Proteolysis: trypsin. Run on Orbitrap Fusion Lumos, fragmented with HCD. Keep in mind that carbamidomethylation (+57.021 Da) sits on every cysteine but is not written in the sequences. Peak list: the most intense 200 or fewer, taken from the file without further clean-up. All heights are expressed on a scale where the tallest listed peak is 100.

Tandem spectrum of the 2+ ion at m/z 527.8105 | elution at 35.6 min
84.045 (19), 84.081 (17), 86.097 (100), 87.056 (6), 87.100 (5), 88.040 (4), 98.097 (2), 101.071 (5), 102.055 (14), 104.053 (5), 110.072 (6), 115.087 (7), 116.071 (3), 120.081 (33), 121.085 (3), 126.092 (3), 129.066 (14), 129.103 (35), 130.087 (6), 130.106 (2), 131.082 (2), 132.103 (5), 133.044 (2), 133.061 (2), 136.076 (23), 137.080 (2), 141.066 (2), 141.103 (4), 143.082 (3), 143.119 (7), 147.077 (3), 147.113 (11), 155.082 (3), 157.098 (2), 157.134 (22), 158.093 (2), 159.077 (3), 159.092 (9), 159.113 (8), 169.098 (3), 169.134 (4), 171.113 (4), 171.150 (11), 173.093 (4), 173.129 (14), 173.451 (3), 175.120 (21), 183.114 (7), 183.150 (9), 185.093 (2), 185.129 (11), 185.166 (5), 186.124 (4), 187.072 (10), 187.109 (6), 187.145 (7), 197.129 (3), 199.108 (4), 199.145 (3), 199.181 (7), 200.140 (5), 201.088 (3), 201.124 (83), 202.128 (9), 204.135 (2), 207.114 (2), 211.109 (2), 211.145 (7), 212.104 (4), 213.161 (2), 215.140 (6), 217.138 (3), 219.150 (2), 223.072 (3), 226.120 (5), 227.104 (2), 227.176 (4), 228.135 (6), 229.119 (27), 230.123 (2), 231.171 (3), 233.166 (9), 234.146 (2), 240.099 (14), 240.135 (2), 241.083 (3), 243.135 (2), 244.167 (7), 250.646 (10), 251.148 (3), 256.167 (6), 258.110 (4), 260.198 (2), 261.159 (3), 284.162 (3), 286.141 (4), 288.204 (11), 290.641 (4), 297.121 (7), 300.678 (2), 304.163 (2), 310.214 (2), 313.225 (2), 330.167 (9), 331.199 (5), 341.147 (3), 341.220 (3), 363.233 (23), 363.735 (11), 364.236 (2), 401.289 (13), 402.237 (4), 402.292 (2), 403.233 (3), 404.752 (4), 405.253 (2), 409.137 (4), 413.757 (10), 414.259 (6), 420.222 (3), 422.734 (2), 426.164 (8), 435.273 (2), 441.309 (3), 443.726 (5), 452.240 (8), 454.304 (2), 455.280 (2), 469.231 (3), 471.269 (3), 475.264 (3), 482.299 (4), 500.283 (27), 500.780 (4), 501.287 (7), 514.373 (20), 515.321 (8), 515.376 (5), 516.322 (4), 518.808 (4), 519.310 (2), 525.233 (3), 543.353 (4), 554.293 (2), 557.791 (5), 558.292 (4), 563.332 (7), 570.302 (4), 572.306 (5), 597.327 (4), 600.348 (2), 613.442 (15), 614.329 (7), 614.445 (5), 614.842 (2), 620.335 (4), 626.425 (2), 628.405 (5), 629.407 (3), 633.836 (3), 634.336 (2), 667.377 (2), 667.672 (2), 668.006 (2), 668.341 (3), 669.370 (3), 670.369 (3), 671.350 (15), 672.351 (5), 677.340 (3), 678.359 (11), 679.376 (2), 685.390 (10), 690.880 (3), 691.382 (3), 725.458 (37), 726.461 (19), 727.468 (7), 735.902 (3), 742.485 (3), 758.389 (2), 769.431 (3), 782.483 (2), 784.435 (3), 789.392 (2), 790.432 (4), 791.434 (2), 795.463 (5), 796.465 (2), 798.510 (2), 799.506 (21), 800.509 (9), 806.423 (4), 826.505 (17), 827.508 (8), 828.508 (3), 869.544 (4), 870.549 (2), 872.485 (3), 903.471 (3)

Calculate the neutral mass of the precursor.
Subtract 1.00728 from the m/z and multiply the result by 2: 1053.606 Da.

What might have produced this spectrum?
DITPILASPK (confidence 99%)

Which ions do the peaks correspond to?
86.097: L/I immonium, 201.124: a2, 725.458: y7, 129.103: y1-H2O, 229.119: b2, 363.233: y7 2+, 726.461: y7 iso1, 84.081: K-NH3 immonium, 826.505: y8, 363.735: y7 2+ iso1, 147.113: y1, 413.757: y8 2+, 330.167: b3, 202.128: a2 iso1, 515.321: y5, 827.508: y8 iso1, 727.468: y7 iso2, 244.167: y2, 130.087: y1-NH3, 414.259: y8 2+ iso1, 331.199: y3, 87.100: L/I immonium iso1, 628.405: y6, 518.808: precursor-H2O 2+, 402.237: y4, 482.299: PILAS internal, 516.322: y5 iso1, 404.752: y8-H2O 2+, 88.040: a1, 629.407: y6 iso1, 828.508: y8 iso2, 211.109: b2-H2O, 519.310: precursor-H2O 2+ iso1, 364.236: y7 2+ iso2, 230.123: b2 iso1, 130.106: y1-H2O iso1, 405.253: y8-H2O 2+ iso1